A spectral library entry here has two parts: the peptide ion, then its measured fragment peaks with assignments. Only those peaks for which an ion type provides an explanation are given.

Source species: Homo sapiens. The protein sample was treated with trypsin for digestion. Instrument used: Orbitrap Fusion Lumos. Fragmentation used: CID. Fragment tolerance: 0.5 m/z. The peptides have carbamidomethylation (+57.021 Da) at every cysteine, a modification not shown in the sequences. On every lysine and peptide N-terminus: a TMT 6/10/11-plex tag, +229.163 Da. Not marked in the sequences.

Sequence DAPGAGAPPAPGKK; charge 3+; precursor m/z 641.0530
576.91(1000) [y7++]
769.43(632) [b7]
753.47(372) [y12++]
632.10(337) [y9-H2O++]
444.38(306) [y4++]
887.67(204) [y4]
698.43(173) [b6]
416.22(166) [b2]
1055.64(124) [y6]
789.00(107) [y13++]
1034.51(104) [b10]
1152.80(102) [y7]
612.39(93) [y8++]
770.37(86) [b7 isotope]
345.27(80) [b1]
376.25(79) [y1]
570.32(68) [b4]
398.25(54) [b2-H2O]
528.41(47) [y6++]
676.47(47) [y10++]
Probability correct: 0.99

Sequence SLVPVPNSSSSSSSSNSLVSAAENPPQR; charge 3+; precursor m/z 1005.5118
497.35(1000) [y4]
725.51(718) [b5]
529.40(581) [b3]
969.42(379) [y9]
811.48(252) [y7]
726.50(250) [b5 isotope]
1023.69(236) [b8 or b19++]
611.32(191) [y5]
498.31(181) [y4 isotope]
530.45(165) [b3 isotope]
970.47(154) [y9 isotope]
740.36(106) [y6]
1259.57(105) [b24++]
1093.81(104) [b21-H2O++]
430.33(99) [b2]
1068.57(97) [y10]
882.33(96) [y8]
1250.86(92) [b24-H2O++]
917.76(91) [b17++]
965.19(81) [b18-H2O++]
812.43(79) [y7 isotope]
952.48(79) [y9-NH3]
501.35(61) [a3]
741.25(51) [y6 isotope]
317.32(48) [b1]
1202.82(47) [b23++]
1746.87(46) [b16]
1197.64(44) [b10]
1458.75(44) [b13]
1066.95(44) [b20++]
1102.73(43) [b21++]
883.48(42) [y8 isotope]
1181.53(40) [y11]
Probability correct: 0.99

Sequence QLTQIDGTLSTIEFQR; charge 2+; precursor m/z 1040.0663
1151.63(1000) [y10]
928.53(939) [b6]
1266.62(287) [y11]
700.39(209) [b4]
813.54(158) [b5]
880.48(154) [y7]
1608.81(147) [y14]
1031.30(145) [parent-H2O++]
1379.75(130) [y12]
1721.87(127) [y15]
993.44(103) [y8]
1152.65(102) [y10 isotope]
1199.67(101) [b9]
1086.53(93) [b8]
572.31(87) [b3]
1629.92(83) [b13]
471.29(82) [b2]
1507.79(74) [y13]
358.20(71) [b1]
910.51(64) [b6-H2O]
929.62(63) [b6 isotope]
1267.63(58) [y11 isotope]
450.20(57) [y3]
579.41(56) [y4]
793.39(49) [y6]
1482.81(49) [b12-H2O]
682.46(44) [b4-H2O]
1490.83(42) [y13-NH3]
1094.63(41) [y9]
1181.60(36) [b9-H2O]
1133.61(36) [y10-H2O]
1286.67(36) [b10]
1609.82(32) [y14 isotope]
785.44(29) [a5]
672.40(28) [a4]
692.39(28) [y5]
701.46(26) [b4 isotope]
1369.66(25) [b11-H2O]
1387.68(24) [b11]
Probability correct: 0.99

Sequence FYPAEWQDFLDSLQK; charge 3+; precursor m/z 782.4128
912.76(1000) [b13-H2O++]
504.36(674) [y2]
865.11(434) [b12++]
764.13(408) [b10++]
707.51(380) [b9++]
856.23(312) [b12-H2O++]
376.26(224) [y1]
921.72(177) [b13++]
634.03(163) [b8++]
505.37(155) [y2 isotope]
837.48(133) [b5]
540.39(105) [b2 or y7++]
704.49(99) [y4]
487.36(92) [y2-NH3]
838.49(84) [b5 isotope]
617.49(84) [y3]
821.63(78) [b11++]
708.44(65) [b4]
1151.58(59) [b7]
932.62(51) [y6]
801.40(50) [y5-H2O]
1023.54(49) [b6]
1413.68(48) [b9]
1266.60(45) [b8]
1267.57(38) [b8 isotope]
1414.73(38) [b9 isotope]
1152.49(30) [b7 isotope]
705.48(29) [y4 isotope]
618.40(23) [y3 isotope]
933.57(20) [y6 isotope]
1194.66(19) [y8]
488.34(16) [y2-NH3 isotope]
Probability correct: 0.99